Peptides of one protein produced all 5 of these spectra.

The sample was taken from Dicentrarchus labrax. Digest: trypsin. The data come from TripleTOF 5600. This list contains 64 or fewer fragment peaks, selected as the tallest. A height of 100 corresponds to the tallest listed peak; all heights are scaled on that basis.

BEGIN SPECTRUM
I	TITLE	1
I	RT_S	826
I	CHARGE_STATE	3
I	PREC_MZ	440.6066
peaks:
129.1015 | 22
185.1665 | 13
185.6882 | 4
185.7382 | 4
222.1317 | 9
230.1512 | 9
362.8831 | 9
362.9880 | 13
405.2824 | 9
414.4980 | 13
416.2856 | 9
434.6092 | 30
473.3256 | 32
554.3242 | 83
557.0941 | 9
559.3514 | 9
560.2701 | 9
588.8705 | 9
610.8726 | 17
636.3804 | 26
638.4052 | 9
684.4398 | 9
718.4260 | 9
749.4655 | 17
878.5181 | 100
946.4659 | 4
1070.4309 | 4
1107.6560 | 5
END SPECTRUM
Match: VLTKEIYGKLR
Confidence in the match: 0.99
Fragment matches: a2 at 185.1665; int(TK) at 230.1512; prec-H2O+++ at 434.6092; y4 at 473.3256; y9++ at 554.3242; y10++ at 610.8726; y5 at 636.3804; b6 at 684.4398; y6 at 749.4655; y7 at 878.5181; y9 at 1107.6560

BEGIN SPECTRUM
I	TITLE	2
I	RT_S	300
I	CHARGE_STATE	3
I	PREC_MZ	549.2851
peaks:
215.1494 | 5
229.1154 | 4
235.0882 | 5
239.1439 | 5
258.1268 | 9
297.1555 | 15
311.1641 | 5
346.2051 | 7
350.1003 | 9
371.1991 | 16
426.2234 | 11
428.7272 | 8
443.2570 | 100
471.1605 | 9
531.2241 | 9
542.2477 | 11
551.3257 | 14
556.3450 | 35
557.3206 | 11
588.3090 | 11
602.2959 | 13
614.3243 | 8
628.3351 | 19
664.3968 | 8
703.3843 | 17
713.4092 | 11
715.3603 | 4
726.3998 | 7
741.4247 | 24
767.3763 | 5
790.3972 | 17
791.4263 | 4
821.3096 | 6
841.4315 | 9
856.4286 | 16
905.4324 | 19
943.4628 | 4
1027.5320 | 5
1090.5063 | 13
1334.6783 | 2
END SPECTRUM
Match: LEKGEAIDSM[Oxidation]IPAQK
Confidence in the match: 0.99
Fragment matches: int(ID) at 229.1154; int(PAQ) at 297.1555; y3 at 346.2051; int(DSM[Oxidation]) at 350.1003; y4-NH3 at 426.2234; b8++ at 428.7272; y4 at 443.2570; y5 at 556.3450; b11++ at 602.2959; b6 at 628.3351; y6 at 703.3843; a7 at 713.4092; b7 at 741.4247; y7 at 790.3972; y8-CH4SO at 841.4315; b8 at 856.4286; y8 at 905.4324; b9 at 943.4628; b10 at 1090.5063

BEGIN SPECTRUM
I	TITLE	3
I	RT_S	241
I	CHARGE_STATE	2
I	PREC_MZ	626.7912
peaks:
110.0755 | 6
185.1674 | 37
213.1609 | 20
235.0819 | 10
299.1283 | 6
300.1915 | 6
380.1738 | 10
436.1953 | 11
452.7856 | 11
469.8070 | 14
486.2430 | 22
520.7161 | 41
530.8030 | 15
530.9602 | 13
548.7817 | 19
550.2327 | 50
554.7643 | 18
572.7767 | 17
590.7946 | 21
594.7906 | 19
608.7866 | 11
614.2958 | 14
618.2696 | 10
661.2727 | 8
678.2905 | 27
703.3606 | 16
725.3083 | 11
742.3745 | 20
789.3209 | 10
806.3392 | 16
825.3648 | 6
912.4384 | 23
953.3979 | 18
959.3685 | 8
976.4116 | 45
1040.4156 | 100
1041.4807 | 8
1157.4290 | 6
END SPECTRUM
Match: VISM[Oxidation]QQGGNM[Oxidation]R
Confidence in the match: 0.99
Fragment matches: a2 at 185.1674; b2 at 213.1609; b3 at 300.1915; y3 at 436.1953; y5-CH4SO at 486.2430; y9++ at 520.7161; y5 at 550.2327; prec-CH4SO++ at 594.7906; y6-CH4SO at 614.2958; prec-NH3++ at 618.2696; y6-NH3 at 661.2727; y6 at 678.2905; y7-NH3 at 789.3209; y8 at 953.3979; y9 at 1040.4156

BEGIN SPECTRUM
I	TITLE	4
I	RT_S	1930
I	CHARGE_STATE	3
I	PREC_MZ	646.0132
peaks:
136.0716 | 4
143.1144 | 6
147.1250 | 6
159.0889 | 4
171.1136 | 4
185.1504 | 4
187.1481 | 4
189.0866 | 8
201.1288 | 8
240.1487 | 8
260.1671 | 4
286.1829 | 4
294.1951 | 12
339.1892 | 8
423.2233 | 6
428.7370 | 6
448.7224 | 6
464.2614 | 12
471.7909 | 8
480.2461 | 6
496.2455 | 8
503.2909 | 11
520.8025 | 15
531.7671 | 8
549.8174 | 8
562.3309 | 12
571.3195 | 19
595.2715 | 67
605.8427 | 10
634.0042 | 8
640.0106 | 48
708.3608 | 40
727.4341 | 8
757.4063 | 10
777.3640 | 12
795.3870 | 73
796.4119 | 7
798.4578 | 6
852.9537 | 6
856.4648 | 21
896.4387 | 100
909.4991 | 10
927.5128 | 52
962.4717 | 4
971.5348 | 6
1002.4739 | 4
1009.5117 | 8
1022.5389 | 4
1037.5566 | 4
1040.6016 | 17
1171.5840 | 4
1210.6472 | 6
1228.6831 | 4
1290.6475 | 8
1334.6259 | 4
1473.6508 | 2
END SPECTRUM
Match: AVEKLSVEALTSLDGEFK
Confidence in the match: 0.99
Fragment matches: b2 at 171.1136; int(TS) at 189.0866; y3 at 423.2233; b8++ at 428.7370; y8++ at 448.7224; b9++ at 464.2614; y4 at 480.2461; b10++ at 520.8025; y10-H2O++ at 531.7671; b11-H2O++ at 562.3309; b11++ at 571.3195; y5 at 595.2715; b12-H2O++ at 605.8427; prec-H2O+++ at 640.0106; y6 at 708.3608; b7 at 727.4341; b15++ at 757.4063; y7-H2O at 777.3640; y7 at 795.3870; b8 at 856.4648; y8 at 896.4387; b9-H2O at 909.4991; b9 at 927.5128; y9 at 1009.5117; b10 at 1040.6016; b12-H2O at 1210.6472; b12 at 1228.6831; y12-H2O at 1290.6475

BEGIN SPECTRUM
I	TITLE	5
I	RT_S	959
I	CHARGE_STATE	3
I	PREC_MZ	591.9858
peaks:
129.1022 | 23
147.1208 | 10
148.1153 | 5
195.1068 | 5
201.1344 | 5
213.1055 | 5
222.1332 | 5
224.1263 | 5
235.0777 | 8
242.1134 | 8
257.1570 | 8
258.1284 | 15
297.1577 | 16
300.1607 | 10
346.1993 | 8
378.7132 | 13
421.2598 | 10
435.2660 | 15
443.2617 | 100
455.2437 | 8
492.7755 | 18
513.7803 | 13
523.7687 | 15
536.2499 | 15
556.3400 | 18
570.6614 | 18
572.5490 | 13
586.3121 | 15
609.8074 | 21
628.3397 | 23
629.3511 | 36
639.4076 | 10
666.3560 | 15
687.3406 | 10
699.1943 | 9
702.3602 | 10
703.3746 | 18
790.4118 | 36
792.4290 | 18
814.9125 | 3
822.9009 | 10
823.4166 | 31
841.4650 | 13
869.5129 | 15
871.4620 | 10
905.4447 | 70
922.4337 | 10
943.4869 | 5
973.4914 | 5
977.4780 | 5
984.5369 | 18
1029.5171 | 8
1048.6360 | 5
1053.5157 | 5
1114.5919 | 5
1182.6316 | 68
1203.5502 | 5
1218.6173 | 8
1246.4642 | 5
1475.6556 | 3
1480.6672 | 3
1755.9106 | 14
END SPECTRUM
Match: KLEKGEAIDSM[Oxidation]IPAQK
Confidence in the match: 0.99
Fragment matches: y1-H2O at 129.1022; y4++ at 222.1332; int(PAQ) at 297.1577; b7++ at 378.7132; b8++ at 435.2660; y4 at 443.2617; b9++ at 492.7755; b5 at 556.3400; prec-NH3+++ at 586.3121; b11++ at 609.8074; b12++ at 666.3560; y13++ at 702.3602; y6 at 703.3746; y7 at 790.4118; y15-NH3++ at 814.9125; y15++ at 823.4166; b8 at 869.5129; y8 at 905.4447; b9 at 984.5369; b11 at 1218.6173

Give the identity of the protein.
creatine kinase (ckma, A0A8C4GJ74).

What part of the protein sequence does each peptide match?
VLTKEIYGKLR (33-43), AVEKLSVEALTSLDGEFK (153-170), VISMQQGGNMR (237-247), KLEKGEAIDSMIPAQK (366-381), LEKGEAIDSMIPAQK (367-381).

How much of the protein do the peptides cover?
Sequence coverage is 15% (56 of 381 residues).